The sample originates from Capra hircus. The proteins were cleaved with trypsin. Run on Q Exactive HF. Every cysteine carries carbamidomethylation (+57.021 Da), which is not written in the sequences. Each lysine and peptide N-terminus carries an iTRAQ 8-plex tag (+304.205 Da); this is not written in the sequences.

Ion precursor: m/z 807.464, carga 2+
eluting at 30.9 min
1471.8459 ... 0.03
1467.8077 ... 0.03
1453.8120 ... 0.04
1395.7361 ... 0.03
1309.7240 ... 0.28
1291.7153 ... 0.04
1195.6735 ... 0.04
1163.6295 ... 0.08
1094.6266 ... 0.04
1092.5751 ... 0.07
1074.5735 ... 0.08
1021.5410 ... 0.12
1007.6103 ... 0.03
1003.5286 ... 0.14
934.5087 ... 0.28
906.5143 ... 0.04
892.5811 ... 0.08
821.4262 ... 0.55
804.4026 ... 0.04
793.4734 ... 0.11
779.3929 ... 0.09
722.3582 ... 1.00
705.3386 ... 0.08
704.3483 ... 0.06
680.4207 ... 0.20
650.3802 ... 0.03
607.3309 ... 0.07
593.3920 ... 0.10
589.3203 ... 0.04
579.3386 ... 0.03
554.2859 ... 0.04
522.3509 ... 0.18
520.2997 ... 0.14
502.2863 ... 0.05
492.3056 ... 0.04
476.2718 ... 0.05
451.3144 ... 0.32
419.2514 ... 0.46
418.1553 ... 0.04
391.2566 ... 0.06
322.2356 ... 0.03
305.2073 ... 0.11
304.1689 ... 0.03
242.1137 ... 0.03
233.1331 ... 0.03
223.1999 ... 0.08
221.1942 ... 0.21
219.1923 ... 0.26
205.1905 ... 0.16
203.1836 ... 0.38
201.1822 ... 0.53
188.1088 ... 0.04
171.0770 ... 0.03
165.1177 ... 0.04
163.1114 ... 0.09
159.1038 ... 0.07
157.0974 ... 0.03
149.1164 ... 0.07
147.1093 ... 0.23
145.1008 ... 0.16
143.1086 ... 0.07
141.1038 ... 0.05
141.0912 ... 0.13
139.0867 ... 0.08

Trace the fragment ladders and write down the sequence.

Given a precursor m/z of 807.464 and a charge of 2+, the neutral mass equals 1612.913 Da.

y series, C-terminal residue first, counted from water plus a proton (19.018):
y1 451.3144: +432.2966 = K(+304.21)
y2 522.3509: +71.0365 = A
y3 593.3920: +71.0411 = A
y4 680.4207: +87.0287 = S
y6 892.5811: +212.1604 = possibly L/I + V (order not shown)
y7 1007.6103: +115.0292 = D
y8 1094.6266: +87.0163 = S
y9 1195.6735: +101.0469 = T
From the last y ion up to MH+: 418.25 = N with the terminal +304.21

Beginning at a proton (1.007), read the b ions from the N-terminus:
b1 419.2514: +418.2441 = N with the terminal +304.21
b2 520.2997: +101.0483 = T
b3 607.3309: +87.0312 = S
b4 722.3582: +115.0273 = D
b5 821.4262: +99.0680 = V
b6 934.5087: +113.0825 = L/I
b7 1021.5410: +87.0323 = S
b8 1092.5751: +71.0341 = A
From the final b ion to the full peptide (MH+, water subtracted): 503.34 = possibly A + K(+304.21) (order not shown)

Peptide matched to the spectrum: NTSDVISAAK, computed mass 1612.925 Da. The masses do not tell L from I, so that choice is not read from the ladders.

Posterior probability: 99%
Fragment ions: 391.2566: a1 | 419.2514: b1 | 451.3144: y1 | 492.3056: a2 | 502.2863: b2-H2O | 520.2997: b2 | 522.3509: y2 | 579.3386: a3 | 589.3203: b3-H2O | 593.3920: y3 | 607.3309: b3 | 680.4207: y4 | 704.3483: b4-H2O | 705.3386: b4-NH3 | 722.3582: b4 | 804.4026: b5-NH3 | 821.4262: b5 | 892.5811: y6 | 906.5143: a6 | 934.5087: b6 | 1003.5286: b7-H2O | 1007.6103: y7 | 1021.5410: b7 | 1074.5735: b8-H2O | 1092.5751: b8 | 1094.6266: y8 | 1195.6735: y9